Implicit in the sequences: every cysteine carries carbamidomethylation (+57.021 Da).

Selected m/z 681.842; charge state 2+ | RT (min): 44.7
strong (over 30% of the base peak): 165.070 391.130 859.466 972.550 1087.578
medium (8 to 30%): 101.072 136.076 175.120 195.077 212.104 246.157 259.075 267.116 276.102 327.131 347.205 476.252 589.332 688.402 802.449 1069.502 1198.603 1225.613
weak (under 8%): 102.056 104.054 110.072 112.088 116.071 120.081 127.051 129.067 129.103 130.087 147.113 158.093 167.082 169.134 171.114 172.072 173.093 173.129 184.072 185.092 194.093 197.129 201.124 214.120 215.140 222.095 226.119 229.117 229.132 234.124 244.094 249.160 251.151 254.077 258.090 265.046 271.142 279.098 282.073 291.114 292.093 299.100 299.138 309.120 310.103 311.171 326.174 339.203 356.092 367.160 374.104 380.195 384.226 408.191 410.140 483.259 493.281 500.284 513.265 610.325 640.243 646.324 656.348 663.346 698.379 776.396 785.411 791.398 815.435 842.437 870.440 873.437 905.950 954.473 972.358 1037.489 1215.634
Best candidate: M[+15.9949]QDIGNVLETAR
Estimated probability: 0.99
Not ruled out: n/a
Cleavages seen: 11 of 11
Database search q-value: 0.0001
From protein: HTH cro/C1-type domain-containing protein (HMPREF9195_02266, A0AA87TE20)
Precursor neutral mass: 1361.669 Da
Fragment ions: y8+ (859.466), y10+ (1087.578), y9+ (972.550), b3+ (391.130), y5+ (589.332), y1+ (175.120), b2+ (276.102), y3+ (347.205), imm. Q (101.072), y7+ (802.449), y4+ (476.252), b2-NH3+ (259.075), y6+ (688.402), b3-CH4SO+ (327.131), y11-NH3+ (1198.603), b2-CH4SO+ (212.104), y2+ (246.157), imm. M (104.054), int. DI-CO (201.124), y8-NH3+ (842.437), y1-NH3+ (158.093), int. GNV (271.142), int. GN (172.072), b3-NH3+ (374.104), int. QD (244.094), int. NV (214.120), imm. E (102.056), y11+ (1215.634), y7-NH3+ (785.411), int. IGNV (384.226), int. IG (171.114), int. TA (173.093), imm. R-NH3 (112.088), y2-NH3+ (229.132), int. DI (229.117), b2-H2O+ (258.090)

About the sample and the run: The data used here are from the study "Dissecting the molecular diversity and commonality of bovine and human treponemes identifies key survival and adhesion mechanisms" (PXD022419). Sample details: organism: Treponema sp. T19; material: cell pellet. The digestion used trypsin. Run on Q Exactive.